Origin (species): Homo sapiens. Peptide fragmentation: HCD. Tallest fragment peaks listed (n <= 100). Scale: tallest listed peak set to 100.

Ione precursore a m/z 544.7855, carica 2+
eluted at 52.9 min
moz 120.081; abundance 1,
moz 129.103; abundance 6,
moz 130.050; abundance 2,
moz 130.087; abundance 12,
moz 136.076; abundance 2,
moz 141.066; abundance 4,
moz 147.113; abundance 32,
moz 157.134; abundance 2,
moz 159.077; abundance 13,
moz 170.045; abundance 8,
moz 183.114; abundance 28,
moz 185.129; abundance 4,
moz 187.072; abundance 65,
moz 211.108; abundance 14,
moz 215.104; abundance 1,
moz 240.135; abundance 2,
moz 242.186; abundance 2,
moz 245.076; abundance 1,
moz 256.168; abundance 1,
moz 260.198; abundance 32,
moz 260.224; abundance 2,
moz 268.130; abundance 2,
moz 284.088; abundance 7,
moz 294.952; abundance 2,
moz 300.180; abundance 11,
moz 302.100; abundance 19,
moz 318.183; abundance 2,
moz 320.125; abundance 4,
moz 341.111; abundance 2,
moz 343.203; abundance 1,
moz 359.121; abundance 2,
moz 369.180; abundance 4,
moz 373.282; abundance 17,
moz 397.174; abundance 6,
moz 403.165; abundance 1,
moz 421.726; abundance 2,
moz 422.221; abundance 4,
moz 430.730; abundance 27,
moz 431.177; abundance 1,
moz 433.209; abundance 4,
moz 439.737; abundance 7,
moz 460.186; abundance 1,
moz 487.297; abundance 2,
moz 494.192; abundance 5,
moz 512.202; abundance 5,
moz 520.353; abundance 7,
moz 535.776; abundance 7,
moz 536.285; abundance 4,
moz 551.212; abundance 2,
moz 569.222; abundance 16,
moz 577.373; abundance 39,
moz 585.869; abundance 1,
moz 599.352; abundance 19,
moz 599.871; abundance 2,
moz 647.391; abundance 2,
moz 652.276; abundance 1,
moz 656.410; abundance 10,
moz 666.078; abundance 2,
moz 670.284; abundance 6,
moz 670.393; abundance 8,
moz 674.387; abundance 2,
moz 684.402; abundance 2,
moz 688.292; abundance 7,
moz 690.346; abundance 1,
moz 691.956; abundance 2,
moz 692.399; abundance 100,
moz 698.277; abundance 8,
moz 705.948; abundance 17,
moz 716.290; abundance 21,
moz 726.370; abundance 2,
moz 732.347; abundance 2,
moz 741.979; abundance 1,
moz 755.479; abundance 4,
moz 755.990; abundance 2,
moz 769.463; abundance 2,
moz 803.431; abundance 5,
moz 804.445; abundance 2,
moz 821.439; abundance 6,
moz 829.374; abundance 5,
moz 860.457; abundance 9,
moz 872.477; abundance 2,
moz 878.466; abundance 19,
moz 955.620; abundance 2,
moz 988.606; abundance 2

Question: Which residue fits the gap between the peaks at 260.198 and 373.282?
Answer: The spacing comes out at 113.084. That corresponds to leucine or isoleucine (L/I), residue mass 113.084.

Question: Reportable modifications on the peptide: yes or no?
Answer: Reportable modification: yes; cyclisation to pyroglutamate on the N-terminus.

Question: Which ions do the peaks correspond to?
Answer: 120.081 is imm F; 129.103 is y1-H2O; 130.087 is y1-NH3; 147.113 is y1; 159.077 is internal GE-CO; 183.114 is a2; 187.072 is internal GE; 211.108 is b2; 240.135 is a3; 242.186 is y2-H2O; 245.076 is internal ED; 260.198 is y2; 268.130 is b3; 284.088 is internal GED-H2O; 302.100 is internal GED; 318.183 is internal GFL; 320.125 is internal DGF; 359.121 is internal GEDG; 369.180 is a4; 373.282 is y3; 397.174 is b4; 430.730 is y8-H2O^2; 433.209 is internal DGFL; 439.737 is y8^2; 494.192 is b5-H2O; 512.202 is b5; 520.353 is y4; 535.776 is precursor-H2O^2; 551.212 is b6-H2O; 569.222 is b6; 577.373 is y5; 674.387 is y6-H2O; 688.292 is a7; 692.399 is y6; 698.277 is b7-H2O; 716.290 is b7; 803.431 is y7-H2O; 821.439 is y7; 829.374 is b8; 860.457 is y8-H2O; 878.466 is y8

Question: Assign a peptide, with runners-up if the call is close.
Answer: (-17.03)-QVGEDGFLLK
Certainty: secure

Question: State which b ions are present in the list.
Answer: b2, b3, b4, b5, b6, b7 and b8.

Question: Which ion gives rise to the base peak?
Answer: The signal at m/z 692.399 is annotated y6: the last 6 residues (DGFLLK), charge 1+.

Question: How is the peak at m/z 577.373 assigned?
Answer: For m/z 577.373, the assignment is y5: the last 5 residues (GFLLK), charge 1+.